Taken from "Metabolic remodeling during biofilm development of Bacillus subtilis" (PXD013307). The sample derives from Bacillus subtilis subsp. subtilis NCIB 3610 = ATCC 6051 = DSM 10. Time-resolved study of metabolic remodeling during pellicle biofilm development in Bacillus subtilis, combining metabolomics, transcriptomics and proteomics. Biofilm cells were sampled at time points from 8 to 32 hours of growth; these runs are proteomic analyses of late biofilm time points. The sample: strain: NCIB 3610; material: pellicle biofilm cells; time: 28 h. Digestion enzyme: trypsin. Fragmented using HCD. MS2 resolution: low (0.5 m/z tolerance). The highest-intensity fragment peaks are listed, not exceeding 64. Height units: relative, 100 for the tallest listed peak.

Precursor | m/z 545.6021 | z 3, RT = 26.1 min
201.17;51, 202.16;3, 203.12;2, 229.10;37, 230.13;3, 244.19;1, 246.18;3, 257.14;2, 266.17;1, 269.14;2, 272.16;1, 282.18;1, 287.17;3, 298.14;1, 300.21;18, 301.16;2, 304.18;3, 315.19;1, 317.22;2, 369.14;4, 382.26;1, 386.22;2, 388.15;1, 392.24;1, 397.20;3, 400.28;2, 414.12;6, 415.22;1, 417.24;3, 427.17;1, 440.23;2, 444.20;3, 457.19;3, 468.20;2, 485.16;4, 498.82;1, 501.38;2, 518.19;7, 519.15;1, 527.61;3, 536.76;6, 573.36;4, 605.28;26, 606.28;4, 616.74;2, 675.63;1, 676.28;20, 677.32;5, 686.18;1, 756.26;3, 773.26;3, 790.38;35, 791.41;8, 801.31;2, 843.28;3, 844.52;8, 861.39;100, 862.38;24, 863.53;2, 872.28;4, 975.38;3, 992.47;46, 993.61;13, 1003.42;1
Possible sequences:
1. EGTDSPYEAIKPAEK: high, 90%
Molecular formula: C71H111N17O27; Calculated mass: 1633.7835 Da; Mass error: +0.6 ppm; Cleavages seen: 3 of 14; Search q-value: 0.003; Neutral mass: 1633.784 Da; Residues whose order the peaks leave open: E1-D4, P6-K11, P12-K15
Peak identities: 444.20 = y4+; 573.36 = y10++; 616.74 = y11++; 861.39 = b8-H2O+; 862.38 = b8-H2O+ isotope